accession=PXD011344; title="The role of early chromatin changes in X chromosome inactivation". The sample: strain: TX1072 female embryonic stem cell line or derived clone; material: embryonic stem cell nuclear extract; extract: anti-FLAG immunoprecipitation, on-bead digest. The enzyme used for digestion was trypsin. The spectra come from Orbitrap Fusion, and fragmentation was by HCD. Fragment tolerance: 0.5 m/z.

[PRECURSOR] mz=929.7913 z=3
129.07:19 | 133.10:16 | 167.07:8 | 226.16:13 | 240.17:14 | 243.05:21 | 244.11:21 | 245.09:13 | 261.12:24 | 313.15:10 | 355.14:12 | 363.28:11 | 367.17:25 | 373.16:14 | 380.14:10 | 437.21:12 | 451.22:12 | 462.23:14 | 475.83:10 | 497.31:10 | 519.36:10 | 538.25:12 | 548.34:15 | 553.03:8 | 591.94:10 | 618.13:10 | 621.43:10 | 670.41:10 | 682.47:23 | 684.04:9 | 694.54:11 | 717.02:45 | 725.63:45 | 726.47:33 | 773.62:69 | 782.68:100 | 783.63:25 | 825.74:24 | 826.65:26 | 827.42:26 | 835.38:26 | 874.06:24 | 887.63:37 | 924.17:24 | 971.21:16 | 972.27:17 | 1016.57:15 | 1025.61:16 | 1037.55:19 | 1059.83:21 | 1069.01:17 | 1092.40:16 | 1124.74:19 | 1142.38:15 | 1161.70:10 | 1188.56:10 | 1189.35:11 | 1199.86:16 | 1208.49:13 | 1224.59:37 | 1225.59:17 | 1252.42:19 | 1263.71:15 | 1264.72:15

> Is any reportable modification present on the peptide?
No modifications to list.

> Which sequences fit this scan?
KFQLAHPQSPTQSLPLSTSSFDEQN, secure, 99%

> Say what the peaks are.
y1: 133.10
y2-NH3: 244.11
y2: 261.12
b6^2: 363.28
y3-NH3: 373.16
b8^2: 475.83
b9^2: 519.36
b12^2: 682.47
b19^3: 684.04
b13-H2O^2: 717.02
b13^2 or b6: 725.63
b14-H2O^2: 773.62
b14^2: 782.68
b16^2: 887.63
p-H2O^3: 924.17
b9: 1037.55
b20-H2O^2: 1059.83
b21^2: 1142.38
b22^2: 1199.86
y11: 1224.59
y11 isotope: 1225.59

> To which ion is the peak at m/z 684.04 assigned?
m/z 684.04 corresponds to b19^3, i.e. the first 19 residues (KFQLAHPQSPTQSLPLSTS), charge 3+.

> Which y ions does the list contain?
y1, y2 and y11.

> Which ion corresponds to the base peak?
At m/z 782.68 the ion is b14^2, which denotes the first 14 residues (KFQLAHPQSPTQSL), charge 2+.

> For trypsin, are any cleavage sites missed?
Missed sites: 1, after K1.